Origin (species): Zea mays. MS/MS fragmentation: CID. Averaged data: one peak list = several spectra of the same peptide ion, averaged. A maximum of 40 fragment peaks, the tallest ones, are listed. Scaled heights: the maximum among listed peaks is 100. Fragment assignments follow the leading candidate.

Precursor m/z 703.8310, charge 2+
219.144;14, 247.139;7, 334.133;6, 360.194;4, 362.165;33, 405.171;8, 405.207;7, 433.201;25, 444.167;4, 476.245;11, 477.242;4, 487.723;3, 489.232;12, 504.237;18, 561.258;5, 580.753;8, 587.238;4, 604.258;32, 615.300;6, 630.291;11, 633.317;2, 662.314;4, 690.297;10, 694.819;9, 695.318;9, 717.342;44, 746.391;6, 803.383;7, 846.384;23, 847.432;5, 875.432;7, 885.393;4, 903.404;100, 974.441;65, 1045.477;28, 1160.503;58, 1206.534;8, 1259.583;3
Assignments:
360.194 y3 +QGR
489.232 y4 +E
604.258 y5 +D
717.342 y6 +L
846.384 y7 +E
903.404 y8 +G
974.441 y9 +A
487.723 y9^2
1045.477 y10 +A
1160.503 y11 +D
580.753 y11^2
1259.583 y12 +V
630.291 y12^2
247.139 b2 +FV
362.165 b3 +D
433.201 b4 +A
504.237 b5 +A
561.258 b6 +G
690.297 b7 +E
803.383 b8 +L
587.238 y5-NH3
885.393 y8-H2O
219.144 a2
405.207 a4
476.245 a5
662.314 a7
694.819 prec-H2O^2
477.242 a5 13C
695.318 prec-H2O^2 13C
Sequence: FVDAAGELDEQGR
Confidence: confident
PTMs: none | Bonds covered: 10 of 12 | Order not shown by the fragments: Q11-R13